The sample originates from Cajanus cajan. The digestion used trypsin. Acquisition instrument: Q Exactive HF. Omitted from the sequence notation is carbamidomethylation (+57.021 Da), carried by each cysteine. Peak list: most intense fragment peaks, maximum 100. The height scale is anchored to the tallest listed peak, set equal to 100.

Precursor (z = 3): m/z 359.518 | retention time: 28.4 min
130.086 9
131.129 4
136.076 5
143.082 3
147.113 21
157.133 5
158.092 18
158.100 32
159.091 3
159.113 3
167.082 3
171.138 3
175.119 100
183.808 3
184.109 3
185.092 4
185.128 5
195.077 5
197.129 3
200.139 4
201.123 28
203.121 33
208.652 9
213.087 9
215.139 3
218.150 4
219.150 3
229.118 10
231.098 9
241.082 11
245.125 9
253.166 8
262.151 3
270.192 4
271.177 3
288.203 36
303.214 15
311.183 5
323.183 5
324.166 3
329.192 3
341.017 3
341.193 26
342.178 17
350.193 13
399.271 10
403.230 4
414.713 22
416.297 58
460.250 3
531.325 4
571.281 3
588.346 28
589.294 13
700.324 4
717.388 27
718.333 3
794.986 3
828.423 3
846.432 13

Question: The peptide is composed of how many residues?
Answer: A total of 9 residues.

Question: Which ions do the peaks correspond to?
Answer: y1-NH3 = 130.086; y1 = 147.113; y3-NH3(2+) = 200.139; a2 = 203.121; y3(2+) = 208.652; y2 = 303.214; y6-H2O(2+) = 350.193; y3-NH3 = 399.271; y7-H2O(2+) = 414.713; y3 = 416.297; y4 = 531.325; y5 = 588.346; y6 = 717.388; y7-H2O = 828.423; y7 = 846.432

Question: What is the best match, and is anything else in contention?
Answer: {"MVEEGDLRK": "99%"}

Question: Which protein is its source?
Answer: Geranylgeranyl diphosphate reductase, chloroplastic (KK1_001757, A0A151SL99), residues 335 to 343.

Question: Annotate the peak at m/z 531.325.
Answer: m/z: 531.325 | Ion: y4 | Description: the last 4 residues (DLRK), charge 1+

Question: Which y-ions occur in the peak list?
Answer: y1, y2, y3, y4, y5, y6 and y7.

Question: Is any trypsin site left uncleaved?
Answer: Cleavage was missed after R8, for a total of 1.